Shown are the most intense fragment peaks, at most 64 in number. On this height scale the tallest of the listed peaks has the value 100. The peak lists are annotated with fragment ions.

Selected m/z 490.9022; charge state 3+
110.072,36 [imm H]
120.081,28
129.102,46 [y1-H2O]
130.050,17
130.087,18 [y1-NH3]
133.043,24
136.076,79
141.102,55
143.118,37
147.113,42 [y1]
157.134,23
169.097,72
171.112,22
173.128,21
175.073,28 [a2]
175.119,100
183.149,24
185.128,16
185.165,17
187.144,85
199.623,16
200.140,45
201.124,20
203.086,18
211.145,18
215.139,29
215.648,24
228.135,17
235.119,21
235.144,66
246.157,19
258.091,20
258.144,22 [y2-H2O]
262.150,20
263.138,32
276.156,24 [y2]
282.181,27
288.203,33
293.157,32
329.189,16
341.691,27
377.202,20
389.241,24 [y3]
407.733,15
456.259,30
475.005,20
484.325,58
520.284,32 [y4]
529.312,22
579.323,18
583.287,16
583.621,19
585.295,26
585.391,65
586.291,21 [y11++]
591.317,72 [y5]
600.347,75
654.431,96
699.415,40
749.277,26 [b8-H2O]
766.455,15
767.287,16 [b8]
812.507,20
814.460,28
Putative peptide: DSPHGEGSIAMLEK
Chance of being right: 99%
PTMs: none
Formula: C61H99N17O23S
Calculated mass: 1469.6820 Da
Precursor mass error: +1.9 ppm
Intensity explained: 19%
Backbone bonds with an ion: 7 of 13
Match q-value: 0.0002
From protein: Membrane protein (FRAAL3808, Q0RJ62)
Observed mass: 1469.685 Da

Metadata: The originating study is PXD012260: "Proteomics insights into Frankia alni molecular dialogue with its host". The origin of the sample is Frankia alni ACN14a. The sample: strain: ACN14a. The proteins had been digested by trypsin. The measurements were made on Q Exactive.